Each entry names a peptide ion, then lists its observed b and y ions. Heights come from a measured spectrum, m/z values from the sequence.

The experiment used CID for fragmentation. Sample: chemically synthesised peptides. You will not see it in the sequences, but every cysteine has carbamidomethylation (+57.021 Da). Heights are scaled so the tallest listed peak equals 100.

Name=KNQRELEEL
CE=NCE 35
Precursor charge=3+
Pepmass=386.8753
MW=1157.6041
|mass|I(rel)|ion|
|---|---|---|
|132.102|17|y1+|
|186.106|1|b3++|
|243.145|2|b2+|
|261.145|1|y2+|
|264.156|2|b4++|
|328.677|3|b5++|
|371.204|31|b3+|
|385.219|1|b6++|
|390.187|1|y3+|
|394.711|1|y6++|
|449.741|18|b7++|
|458.740|32|y7++|
|503.271|1|y4+|
|514.262|100|b8++|
|515.762|87|y8++|
|656.347|1|b5+|
|769.432|1|b6+|
|898.474|1|b7+|
|916.473|1|y7+|

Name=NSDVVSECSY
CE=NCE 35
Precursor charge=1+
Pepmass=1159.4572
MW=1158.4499
|mass|I(rel)|ion|
|---|---|---|
|416.178|13|b4+|
|429.144|18|y3+|
|515.246|40|b5+|
|558.186|10|y4+|
|602.278|12|b6+|
|645.218|70|y5+|
|731.321|45|b7+|
|744.287|100|y6+|
|843.355|11|y7+|
|891.351|64|b8+|
|958.382|8|y8+|
|978.383|78|b9+|
|1045.414|6|y9+|

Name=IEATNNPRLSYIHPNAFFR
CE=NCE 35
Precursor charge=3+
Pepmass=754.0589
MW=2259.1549
|mass|I(rel)|ion|
|---|---|---|
|235.132|4|y3++|
|243.134|19|b2+|
|314.171|12|b3+|
|322.187|3|y2+|
|376.198|29|y6++|
|415.219|12|b4+|
|444.727|31|y7++|
|448.733|4|b8++|
|469.256|17|y3+|
|501.269|14|y8++|
|505.275|14|b9++|
|529.262|13|b5+|
|540.293|39|y4+|
|582.801|35|y9++|
|626.317|41|y10++|
|630.323|36|b11++|
|643.305|31|b6+|
|654.336|74|y5+|
|682.859|42|y11++|
|686.865|22|b12++|
|740.357|81|b7+|
|751.389|23|y6+|
|809.436|85|y13++|
|860.942|32|b15++|
|888.448|97|y7+|
|896.458|42|b8+|
|896.460|42|b16++|
|969.995|35|b17++|
|974.003|73|y16++|
|1001.532|52|y8+|
|1043.529|46|b18++|
|1096.575|21|b10+|
|1164.595|8|y9+|
|1251.627|5|y10+|
|1259.638|39|b11+|
|1364.711|3|y11+|
|1372.722|100|b12+|
|1509.781|17|b13+|